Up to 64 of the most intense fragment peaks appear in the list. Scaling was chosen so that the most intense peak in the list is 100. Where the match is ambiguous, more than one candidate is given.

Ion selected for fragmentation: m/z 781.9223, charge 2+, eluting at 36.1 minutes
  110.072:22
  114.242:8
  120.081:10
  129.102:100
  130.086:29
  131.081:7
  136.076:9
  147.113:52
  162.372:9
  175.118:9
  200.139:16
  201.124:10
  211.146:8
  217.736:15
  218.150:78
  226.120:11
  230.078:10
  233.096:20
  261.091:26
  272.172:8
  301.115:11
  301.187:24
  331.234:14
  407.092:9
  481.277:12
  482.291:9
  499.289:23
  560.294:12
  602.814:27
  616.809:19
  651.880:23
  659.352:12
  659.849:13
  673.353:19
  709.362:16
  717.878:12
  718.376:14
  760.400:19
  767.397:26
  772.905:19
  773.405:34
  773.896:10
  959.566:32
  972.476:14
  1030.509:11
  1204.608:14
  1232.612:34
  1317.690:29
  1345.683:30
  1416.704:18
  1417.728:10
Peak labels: 129.102 y1-H2O | 218.150 y2 | 147.113 y1 | 773.405 parent-NH3++ | 1232.612 b10 | 959.566 y8 | 1345.683 b11 | 130.086 y1-NH3 | 261.091 b2 | 651.880 y11++ | 233.096 a2 | 616.809 b10++ | 673.353 b11++ | 200.139 y2-H2O | 331.234 y3 | 1204.608 a10 | 120.081 Imm-F | 201.124 y2-NH3
Sequences that fit: {"METNKPRDLFIAK": "99%"}
Modified residues: none | Precursor mass error: +0.9 ppm

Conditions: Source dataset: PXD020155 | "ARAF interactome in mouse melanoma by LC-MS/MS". Sample source (organism): Mus musculus. Digestion was done with trypsin. MS instrument: Q Exactive HF-X | fragmentation: HCD.